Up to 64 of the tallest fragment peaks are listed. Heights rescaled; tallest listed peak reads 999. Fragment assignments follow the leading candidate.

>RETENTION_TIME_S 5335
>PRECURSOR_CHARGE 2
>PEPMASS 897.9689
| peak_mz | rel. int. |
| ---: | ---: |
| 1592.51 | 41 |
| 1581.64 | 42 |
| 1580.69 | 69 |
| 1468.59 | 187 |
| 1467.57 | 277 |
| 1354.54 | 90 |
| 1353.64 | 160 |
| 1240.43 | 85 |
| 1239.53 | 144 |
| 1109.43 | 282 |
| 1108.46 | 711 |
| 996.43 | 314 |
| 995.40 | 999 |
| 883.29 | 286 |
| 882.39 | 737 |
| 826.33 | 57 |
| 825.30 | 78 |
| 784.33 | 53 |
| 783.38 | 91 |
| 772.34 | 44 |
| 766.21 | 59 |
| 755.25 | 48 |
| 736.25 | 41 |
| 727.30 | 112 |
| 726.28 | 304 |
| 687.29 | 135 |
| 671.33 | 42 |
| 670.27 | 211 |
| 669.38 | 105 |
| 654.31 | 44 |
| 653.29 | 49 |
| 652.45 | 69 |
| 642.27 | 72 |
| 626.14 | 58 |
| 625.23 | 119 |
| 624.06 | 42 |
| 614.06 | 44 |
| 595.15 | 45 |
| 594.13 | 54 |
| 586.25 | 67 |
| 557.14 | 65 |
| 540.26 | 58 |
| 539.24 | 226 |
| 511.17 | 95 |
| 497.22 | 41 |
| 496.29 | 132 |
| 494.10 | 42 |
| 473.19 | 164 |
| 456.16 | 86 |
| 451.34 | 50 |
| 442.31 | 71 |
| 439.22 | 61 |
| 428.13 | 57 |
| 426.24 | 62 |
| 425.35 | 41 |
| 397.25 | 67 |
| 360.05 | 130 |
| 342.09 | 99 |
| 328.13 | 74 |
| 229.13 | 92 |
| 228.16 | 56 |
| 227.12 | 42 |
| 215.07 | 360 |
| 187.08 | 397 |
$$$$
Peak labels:
y9: 995.40
y8: 882.39
y10: 1108.46
a2: 187.08
b2: 215.07
y9 iso1: 996.43
y6: 726.28
y8 iso1: 883.29
y10 iso1: 1109.43
y13: 1467.57
b5-NH3: 539.24
b6-NH3: 670.27
y13 iso1: 1468.59
y12: 1353.64
y11: 1239.53
b6: 687.29
y4: 496.29
y5: 625.23
y6 iso1: 727.30
b6-H2O: 669.38
b7-NH3: 783.38
y12 iso1: 1354.54
y11 iso1: 1240.43
y7: 825.30
b3: 328.13
b4: 442.31
y14: 1580.69
y3: 439.22
b5-NH3 iso1: 540.26
y5 iso1: 626.14
b7-NH3 iso1: 784.33
a7: 772.34
b6-NH3 iso1: 671.33
y14 iso1: 1581.64
y4 iso1: 497.22
Assignment: TLINNMIIGVTEGYEK
Chance of being right: 0.99
Modifications: none; Calculated monoisotopic mass: 1793.9233 Da; Precursor error: -0.0 ppm; Matched intensity: 79%; Backbone bonds with an ion: 12 of 15; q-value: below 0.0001; From protein: Large ribosomal subunit protein uL6 (rplF, D6GQ57); Protein's organism: Filifactor alocis; Neutral mass: 1793.923 Da

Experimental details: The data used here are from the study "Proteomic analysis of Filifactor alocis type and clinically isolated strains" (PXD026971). Species of origin: Filifactor alocis. Conditions of this sample: material: cells; medium: fastidious anaerobe agar; time: 3 days; extract: tryptic digest (PreOmics iST). Protein cleavage by trypsin. Fragmentation by HCD; spectra measured on Orbitrap Fusion. Expect fragment mass errors of up to 0.5 m/z.